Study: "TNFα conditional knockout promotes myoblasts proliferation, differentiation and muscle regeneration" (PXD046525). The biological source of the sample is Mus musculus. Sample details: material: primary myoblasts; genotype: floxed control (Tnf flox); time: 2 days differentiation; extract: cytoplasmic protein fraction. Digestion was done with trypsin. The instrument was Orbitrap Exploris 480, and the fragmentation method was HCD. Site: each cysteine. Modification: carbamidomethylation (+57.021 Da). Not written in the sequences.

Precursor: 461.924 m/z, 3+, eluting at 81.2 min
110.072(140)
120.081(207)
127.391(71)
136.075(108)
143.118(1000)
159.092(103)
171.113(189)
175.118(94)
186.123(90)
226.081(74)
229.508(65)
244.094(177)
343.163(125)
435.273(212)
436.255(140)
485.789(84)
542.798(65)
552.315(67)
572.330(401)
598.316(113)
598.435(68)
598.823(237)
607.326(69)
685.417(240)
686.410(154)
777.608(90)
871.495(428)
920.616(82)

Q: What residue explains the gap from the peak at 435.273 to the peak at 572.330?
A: A gap of 137.057 fits histidine (H), residue mass 137.059.

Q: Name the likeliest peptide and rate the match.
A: GLENVWLHFIR
P(correct): 0.99

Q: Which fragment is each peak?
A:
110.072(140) immonium H
120.081(207) immonium F
127.391(71) n/a
136.075(108) n/a
143.118(1000) a(2)
159.092(103) immonium W
171.113(189) b(2)
175.118(94) y(1)
186.123(90) n/a
226.081(74) int(EN-18)
229.508(65) n/a
244.094(177) int(EN)
343.163(125) int(ENV)
435.273(212) y(3)
436.255(140) y(6)(2+)
485.789(84) y(7)(2+)
542.798(65) y(8)(2+)
552.315(67) n/a
572.330(401) y(4)
598.316(113) y(9)-18(2+)
598.435(68) n/a
598.823(237) y(9)-17(2+)
607.326(69) y(9)(2+)
685.417(240) y(5)
686.410(154) n/a
777.608(90) n/a
871.495(428) y(6)
920.616(82) n/a

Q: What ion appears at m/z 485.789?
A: m/z: 485.789 | Ion: y(7)(2+) | Description: the last 7 residues (VWLHFIR), charge 2+

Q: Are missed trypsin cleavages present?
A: None.

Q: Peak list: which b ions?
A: b2.

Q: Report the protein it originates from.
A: Procollagen-lysine,2-oxoglutarate 5-dioxygenase 2 (Plod2, Q9R0B9), residues 617 to 627.